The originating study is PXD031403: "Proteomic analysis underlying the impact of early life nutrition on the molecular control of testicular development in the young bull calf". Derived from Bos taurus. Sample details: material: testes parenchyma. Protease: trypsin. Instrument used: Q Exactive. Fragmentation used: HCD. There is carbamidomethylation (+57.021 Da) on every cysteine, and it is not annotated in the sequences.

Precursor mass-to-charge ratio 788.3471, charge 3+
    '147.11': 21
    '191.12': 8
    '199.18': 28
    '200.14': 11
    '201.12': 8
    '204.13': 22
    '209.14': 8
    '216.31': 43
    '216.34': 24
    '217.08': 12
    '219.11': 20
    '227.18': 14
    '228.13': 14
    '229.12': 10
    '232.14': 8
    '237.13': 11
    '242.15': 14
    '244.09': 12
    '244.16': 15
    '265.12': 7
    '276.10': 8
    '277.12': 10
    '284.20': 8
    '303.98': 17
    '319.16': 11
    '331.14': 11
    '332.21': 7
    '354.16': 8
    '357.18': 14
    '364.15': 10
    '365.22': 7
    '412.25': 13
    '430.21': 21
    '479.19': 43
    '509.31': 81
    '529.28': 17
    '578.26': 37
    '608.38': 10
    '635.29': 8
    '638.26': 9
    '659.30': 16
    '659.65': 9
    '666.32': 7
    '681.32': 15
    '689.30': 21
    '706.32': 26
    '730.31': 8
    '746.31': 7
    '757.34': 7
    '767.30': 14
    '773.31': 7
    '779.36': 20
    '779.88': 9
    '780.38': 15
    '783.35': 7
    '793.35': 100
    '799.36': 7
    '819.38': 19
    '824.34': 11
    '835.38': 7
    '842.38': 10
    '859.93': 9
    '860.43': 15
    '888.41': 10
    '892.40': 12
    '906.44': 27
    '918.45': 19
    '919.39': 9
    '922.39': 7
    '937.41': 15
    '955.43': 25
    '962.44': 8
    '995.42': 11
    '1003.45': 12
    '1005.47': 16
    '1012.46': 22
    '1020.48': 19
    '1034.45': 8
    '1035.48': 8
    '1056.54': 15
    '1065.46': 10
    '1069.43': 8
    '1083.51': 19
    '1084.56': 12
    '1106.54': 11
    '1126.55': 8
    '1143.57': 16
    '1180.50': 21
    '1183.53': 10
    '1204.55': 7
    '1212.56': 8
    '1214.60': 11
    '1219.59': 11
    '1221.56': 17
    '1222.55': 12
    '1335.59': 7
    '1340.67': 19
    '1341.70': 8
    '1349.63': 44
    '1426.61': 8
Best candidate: MGSAYQEGLGADYNLSQVCDGK - confident, 99%
Modified residues: only the fixed ones
Theoretical neutral mass: 2362.0206 Da
Cleavages seen: 16 of 21
Protein: Fatty acid synthase (FASN, Q71SP7)
Residues: 2452-2473
Neutral mass: 2362.019 Da
Residues whose order the peaks leave open: M1-S3, A4-Q6, G10-A11
Peak identities:
- 147.11: y1
- 204.13: y2
- 319.16: y3
- 479.19: y4
- 578.26: y5
- 706.32: y6
- 793.35: y7
- 906.44: y8
- 1020.48: y9
- 1183.53: y10
- 1426.61: y13
- 276.10: b3
- 638.26: b6
- 767.30: b7
- 824.34: b8
- 937.41: b9
- 1065.46: b11
- 1180.50: b12
- 689.30: y6-NH3
- 888.41: y8-H2O
- 1003.45: y9-NH3
- 1035.48: y19-H2O++
- 919.39: b9-H2O
- 228.13: int. GLG
- 242.15: int. LGA
- 244.09: int. GAD
- 357.18: int. EGLG